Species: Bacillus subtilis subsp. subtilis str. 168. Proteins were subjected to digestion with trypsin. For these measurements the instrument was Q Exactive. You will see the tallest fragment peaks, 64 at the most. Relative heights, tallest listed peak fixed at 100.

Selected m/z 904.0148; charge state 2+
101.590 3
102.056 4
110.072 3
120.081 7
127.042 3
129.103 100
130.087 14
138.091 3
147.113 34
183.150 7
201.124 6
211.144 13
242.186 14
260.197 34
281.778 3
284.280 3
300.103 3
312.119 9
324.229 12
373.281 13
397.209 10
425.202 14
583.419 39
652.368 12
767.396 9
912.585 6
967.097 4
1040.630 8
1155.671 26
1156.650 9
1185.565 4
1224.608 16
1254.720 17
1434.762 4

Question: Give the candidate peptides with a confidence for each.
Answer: (-17.03)-QEALKVDQSLEPLLLK
Estimated probability: 0.99
Close rivals: none in contention

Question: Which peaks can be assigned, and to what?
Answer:
| m/z | ion |
|---|---|
| 102.056 | imm. E |
| 129.103 | y1-H2O |
| 130.087 | y1-NH3 |
| 147.113 | y1 |
| 183.150 | internal PL-CO |
| 201.124 | internal SL |
| 211.144 | internal PL |
| 242.186 | y2-H2O |
| 260.197 | y2 |
| 312.119 | b3 |
| 324.229 | internal PLL |
| 373.281 | y3 |
| 397.209 | a4 |
| 425.202 | b4 |
| 583.419 | y5 |
| 652.368 | b6 |
| 767.396 | b7 |
| 912.585 | y8 |
| 1040.630 | y9 |
| 1155.671 | y10 |
| 1224.608 | b11 |
| 1254.720 | y11 |
| 1434.762 | b13 |

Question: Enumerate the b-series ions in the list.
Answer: b3, b4, b6, b7, b11 and b13.

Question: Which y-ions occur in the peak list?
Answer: y1, y2, y3, y5, y8, y9, y10 and y11.

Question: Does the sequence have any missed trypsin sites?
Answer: 1, after K5.

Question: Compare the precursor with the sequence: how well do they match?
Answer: Taking 904.0142 as the calculated m/z, the error equals +0.7 ppm.